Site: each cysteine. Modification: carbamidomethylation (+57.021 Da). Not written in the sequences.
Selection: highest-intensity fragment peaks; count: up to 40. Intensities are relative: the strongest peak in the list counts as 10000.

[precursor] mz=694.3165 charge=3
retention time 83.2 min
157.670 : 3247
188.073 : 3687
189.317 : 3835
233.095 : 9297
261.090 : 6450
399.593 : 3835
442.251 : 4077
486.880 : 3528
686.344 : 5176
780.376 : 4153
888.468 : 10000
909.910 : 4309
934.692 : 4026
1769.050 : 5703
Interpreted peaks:
m/z 233.095: a2
m/z 261.090: b2
m/z 686.344: y7
m/z 780.376: y14^2
Best hit: MEFNPDRYLNDNPAAGEK
Reliability: low, 60%
Runners-up: -
Observed mass: 2079.928 Da

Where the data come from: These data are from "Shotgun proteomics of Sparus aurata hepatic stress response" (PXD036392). The analysed material came from Sparus aurata. Sample conditions: material: liver; trial: net handling; time: 45 days. The peptides result from digestion with trypsin. Data were collected on Q Exactive.